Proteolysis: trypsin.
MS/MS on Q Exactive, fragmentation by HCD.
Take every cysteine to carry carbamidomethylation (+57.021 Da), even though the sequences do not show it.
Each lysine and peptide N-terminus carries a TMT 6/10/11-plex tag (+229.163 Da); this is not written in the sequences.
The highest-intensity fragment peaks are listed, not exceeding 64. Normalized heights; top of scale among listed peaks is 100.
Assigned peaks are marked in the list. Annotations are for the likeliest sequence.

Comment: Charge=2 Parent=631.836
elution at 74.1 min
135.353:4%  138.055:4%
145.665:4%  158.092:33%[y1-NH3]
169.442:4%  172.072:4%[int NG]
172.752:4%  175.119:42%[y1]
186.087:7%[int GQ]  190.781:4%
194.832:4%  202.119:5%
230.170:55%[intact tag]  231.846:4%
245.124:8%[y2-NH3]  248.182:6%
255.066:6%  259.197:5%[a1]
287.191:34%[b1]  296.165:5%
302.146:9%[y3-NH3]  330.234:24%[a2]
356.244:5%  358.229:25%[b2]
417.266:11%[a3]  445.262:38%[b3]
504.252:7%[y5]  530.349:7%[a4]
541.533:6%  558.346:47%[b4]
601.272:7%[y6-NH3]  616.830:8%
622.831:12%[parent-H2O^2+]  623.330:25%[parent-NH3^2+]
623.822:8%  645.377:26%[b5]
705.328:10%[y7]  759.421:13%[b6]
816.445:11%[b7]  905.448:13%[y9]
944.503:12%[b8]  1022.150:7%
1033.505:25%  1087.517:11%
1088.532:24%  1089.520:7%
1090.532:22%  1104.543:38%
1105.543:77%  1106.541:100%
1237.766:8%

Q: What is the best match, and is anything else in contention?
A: GASLSNGQGSR 0.99

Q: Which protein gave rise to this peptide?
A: Cytoplasmic protein NCK2 (NCK2, O43639), residues 185 to 195.

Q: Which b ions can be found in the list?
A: b1, b2, b3, b4, b5, b6, b7 and b8.